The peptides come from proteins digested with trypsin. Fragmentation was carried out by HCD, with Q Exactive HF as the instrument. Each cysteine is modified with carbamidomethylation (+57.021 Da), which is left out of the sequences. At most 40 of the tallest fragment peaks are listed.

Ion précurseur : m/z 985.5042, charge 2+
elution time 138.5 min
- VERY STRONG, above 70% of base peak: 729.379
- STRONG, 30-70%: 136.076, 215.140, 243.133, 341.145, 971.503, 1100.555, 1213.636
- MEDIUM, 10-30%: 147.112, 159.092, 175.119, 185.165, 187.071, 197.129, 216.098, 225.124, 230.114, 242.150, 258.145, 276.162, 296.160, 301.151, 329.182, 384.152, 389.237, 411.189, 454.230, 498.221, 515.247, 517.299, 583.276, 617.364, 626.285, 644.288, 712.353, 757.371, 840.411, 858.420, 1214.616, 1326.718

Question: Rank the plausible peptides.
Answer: {"EIADSQLLEIEPDQLEK": "confident"}

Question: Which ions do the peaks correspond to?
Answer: y6 = 729.379, a2 = 215.140, y10 = 1213.636, y9 = 1100.555, int(PDQ) = 341.145, y8 = 971.503, b2 = 243.133, y7-H2O = 840.411, y7 = 858.420, y1 = 147.112, y11 = 1326.718, y4 = 517.299, b4-H2O = 411.189, b5-H2O = 498.221, b3-H2O = 296.160, int(AD) = 187.071, int(PDQLE) = 583.276, b6-H2O = 626.285, int(SQ) = 216.098, b6 = 644.288, int(PDQL) = 454.230, b2-H2O = 225.124, y2-H2O = 258.145, int(QL) = 242.150, y3 = 389.237, y6-NH3 = 712.353, int(SQL) = 329.182, b7 = 757.371

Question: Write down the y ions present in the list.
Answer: y1, y3, y4, y6, y7, y8, y9, y10 and y11.